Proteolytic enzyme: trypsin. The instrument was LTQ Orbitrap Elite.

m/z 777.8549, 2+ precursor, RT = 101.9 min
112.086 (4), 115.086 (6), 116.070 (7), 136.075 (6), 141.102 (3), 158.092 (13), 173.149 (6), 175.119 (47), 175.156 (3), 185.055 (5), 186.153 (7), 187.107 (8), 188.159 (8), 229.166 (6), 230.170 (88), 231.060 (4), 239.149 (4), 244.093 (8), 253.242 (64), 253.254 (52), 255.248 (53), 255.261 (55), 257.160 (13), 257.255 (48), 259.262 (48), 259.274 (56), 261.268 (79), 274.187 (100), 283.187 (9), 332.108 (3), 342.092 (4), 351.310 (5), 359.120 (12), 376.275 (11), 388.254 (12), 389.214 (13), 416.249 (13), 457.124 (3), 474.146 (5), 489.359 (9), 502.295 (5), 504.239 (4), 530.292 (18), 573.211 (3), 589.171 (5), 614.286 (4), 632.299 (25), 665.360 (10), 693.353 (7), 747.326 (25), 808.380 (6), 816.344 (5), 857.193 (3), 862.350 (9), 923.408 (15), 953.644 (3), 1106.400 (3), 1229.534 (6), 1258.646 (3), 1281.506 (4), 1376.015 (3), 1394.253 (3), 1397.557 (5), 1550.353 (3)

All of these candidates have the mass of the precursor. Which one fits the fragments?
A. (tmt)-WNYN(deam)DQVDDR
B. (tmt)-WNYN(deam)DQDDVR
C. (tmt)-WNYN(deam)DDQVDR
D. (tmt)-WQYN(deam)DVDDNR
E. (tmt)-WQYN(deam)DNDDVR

Chosen: B ((tmt)-WNYN(deam)DQDDVR).

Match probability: 99%
Ions assigned: 175.12 (y1), 274.19 (y2), 389.21 (y3), 504.24 (y4), 632.30 (y5), 747.33 (y6), 862.35 (y7), 416.25 (b1), 530.29 (b2), 693.35 (b3), 808.38 (b4), 923.41 (b5), 158.09 (y1-NH3), 257.16 (y2-NH3), 614.29 (y5-H2O), 388.25 (a1), 502.30 (a2), 665.36 (a3), 359.12 (internal-N(deam)DQ), 474.15 (internal-N(deam)DQD), 112.09 (imm(R-NH3)), 136.08 (imm(Y)), 230.17 (intact tag)